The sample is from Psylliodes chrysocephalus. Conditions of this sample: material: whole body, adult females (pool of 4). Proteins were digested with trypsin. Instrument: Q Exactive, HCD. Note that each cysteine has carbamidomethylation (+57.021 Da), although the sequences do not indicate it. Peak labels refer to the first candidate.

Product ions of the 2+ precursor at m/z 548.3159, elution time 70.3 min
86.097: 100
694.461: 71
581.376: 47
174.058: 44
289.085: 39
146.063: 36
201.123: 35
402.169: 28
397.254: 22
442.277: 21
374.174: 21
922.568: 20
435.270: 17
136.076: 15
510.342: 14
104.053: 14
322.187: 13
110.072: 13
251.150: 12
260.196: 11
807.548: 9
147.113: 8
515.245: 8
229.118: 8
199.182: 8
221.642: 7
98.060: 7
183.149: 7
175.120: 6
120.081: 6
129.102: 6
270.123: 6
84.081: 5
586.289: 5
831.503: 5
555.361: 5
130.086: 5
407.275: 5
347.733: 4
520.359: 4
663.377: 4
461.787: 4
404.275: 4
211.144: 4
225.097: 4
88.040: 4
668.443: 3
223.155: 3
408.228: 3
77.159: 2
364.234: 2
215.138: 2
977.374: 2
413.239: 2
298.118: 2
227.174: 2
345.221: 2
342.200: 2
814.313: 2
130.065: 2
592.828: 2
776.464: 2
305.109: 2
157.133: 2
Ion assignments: 147.113 is y1; 260.196 is y2; 397.254 is y3; 510.342 is y4; 581.376 is y5; 694.461 is y6; 347.733 is y6++; 807.548 is y7; 404.275 is y7++; 922.568 is y8; 461.787 is y8++; 174.058 is b1; 289.085 is b2; 402.169 is b3; 586.289 is b5; 129.102 is y1-H2O; 130.086 is y1-NH3; 146.063 is a1; 374.174 is a3; 199.182 is internal II-CO; 201.123 is internal DI-CO; 223.155 is internal LH-CO; 227.174 is internal II; 229.118 is internal DI; 251.150 is internal LH; 322.187 is internal ALH; 342.200 is internal DII; 364.234 is internal LHL; 413.239 is internal DIIA; 435.270 is internal IALH; 84.081 is immonium K-NH3; 86.097 is immonium L/I; 88.040 is immonium D; 104.053 is immonium M; 110.072 is immonium H
First choice: (+42.01)-MDIIALHLK (99%)
Chemical formula: C50H86N12O13S | Calculated monoisotopic mass: 1094.6158 Da | Explained intensity: 82% | Source protein: Ubiquitin carboxyl-terminal hydrolase (PSYICH_LOCUS233, A0A9P0G6Y2) | Location: 1-9 | Residues whose order the peaks leave open: none